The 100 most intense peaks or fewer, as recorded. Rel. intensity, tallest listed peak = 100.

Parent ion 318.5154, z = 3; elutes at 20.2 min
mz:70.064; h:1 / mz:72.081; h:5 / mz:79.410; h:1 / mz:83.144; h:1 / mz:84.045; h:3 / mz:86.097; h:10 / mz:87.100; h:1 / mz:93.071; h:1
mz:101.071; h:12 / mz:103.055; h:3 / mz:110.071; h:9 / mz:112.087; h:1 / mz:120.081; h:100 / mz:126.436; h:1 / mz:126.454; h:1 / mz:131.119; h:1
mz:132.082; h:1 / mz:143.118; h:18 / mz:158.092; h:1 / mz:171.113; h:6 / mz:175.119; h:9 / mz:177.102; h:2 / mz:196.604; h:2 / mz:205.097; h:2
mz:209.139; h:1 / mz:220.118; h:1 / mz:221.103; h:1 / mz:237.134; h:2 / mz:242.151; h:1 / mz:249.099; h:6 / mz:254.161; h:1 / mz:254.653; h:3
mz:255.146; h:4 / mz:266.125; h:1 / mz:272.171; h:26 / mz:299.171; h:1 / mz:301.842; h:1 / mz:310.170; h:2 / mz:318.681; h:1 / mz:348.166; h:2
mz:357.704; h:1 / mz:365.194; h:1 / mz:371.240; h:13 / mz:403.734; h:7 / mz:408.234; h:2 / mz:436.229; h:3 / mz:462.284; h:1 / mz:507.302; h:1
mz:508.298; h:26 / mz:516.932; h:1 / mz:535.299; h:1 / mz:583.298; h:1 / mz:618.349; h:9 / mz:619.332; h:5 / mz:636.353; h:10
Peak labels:
175.12: y1 +R
272.17: y2 +P
371.24: y3 +V
508.30: y4 +H
254.65: y4^2
636.35: y5 +Q
403.73: y7^2 +GL
205.10: b2 +FG
583.30: b5 +LQH
158.09: y1-NH3
254.16: y2-H2O
255.15: y2-NH3
619.33: y5-NH3
310.17: y5-NH3^2
177.10: a2
143.12: int. GL-CO
171.11: int. GL
209.14: int. HV-CO
237.13: int. HV
242.15: int. LQ
266.13: int. QH
299.17: int. GLQ
365.19: int. QHV
436.23: int. GLQH
70.06: imm. P
72.08: imm. V
84.05: imm. Q-NH3
86.10: imm. L/I
101.07: imm. Q
110.07: imm. H
112.09: imm. R-NH3
120.08: imm. F
87.10: imm. L/I isotope
Sequence: FGLQHVPR [almost certain, 99%]
Cleavages seen: 7 of 7; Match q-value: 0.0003; Species: Sordaria macrospora; Precursor neutral mass: 952.524 Da; Peptide ends: one end was not made by the enzyme; Residues whose order the peaks leave open: none

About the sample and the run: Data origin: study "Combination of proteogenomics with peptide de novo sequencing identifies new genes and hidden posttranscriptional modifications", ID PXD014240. Sample organism: Sordaria macrospora. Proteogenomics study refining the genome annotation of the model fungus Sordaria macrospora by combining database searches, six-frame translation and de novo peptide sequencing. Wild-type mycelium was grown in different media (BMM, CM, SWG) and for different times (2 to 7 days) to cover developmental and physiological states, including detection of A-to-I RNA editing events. Experimental condition: strain: R19027 (wild type); genotype: wild type; genome: PRJNA391581; material: mycelium; time: 7 days; medium: BMM liquid medium; method: trypsin digestion, pH 8. For digestion, trypsin was used.